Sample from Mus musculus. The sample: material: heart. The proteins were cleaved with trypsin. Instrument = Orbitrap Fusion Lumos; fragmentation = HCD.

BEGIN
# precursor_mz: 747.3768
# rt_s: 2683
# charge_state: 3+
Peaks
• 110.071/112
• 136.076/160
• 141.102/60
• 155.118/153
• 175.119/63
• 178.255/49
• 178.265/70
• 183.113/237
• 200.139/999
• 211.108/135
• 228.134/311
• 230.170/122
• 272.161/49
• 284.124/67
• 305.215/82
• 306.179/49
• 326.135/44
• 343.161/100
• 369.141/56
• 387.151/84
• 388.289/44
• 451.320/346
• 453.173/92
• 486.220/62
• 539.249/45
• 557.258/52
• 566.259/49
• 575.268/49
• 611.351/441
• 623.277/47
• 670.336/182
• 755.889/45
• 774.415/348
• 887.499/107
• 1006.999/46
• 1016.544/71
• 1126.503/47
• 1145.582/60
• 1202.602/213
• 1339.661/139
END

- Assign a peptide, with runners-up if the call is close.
  NLDSTTVAVHGEEIYC[+57.0215]K[+304.2071]
Estimated probability: 0.99

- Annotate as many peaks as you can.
  110.071 imm H | 136.076 imm Y | 200.139 a2 | 211.108 b2-NH3 | 228.134 b2 | 272.161 int(TVA) | 305.215 cleaved tag | 306.179 y2^2 | 326.135 b3-NH3 | 343.161 b3 | 451.320 y1 | 453.173 int(HGEE) | 611.351 y2 | 670.336 y8^2 | 774.415 y3 | 887.499 y4 | 1006.999 y15^2 | 1016.544 y5 | 1145.582 y6 | 1202.602 y7 | 1339.661 y8

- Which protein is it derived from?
  Cysteine and glycine-rich protein 1 (Csrp1, P97315), residues 43 to 59.

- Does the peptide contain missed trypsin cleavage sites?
  No missed sites.

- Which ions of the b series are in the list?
  b2 and b3.

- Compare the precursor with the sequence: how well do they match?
  The calculated m/z comes out at 747.3778, for an error of -1.3 ppm.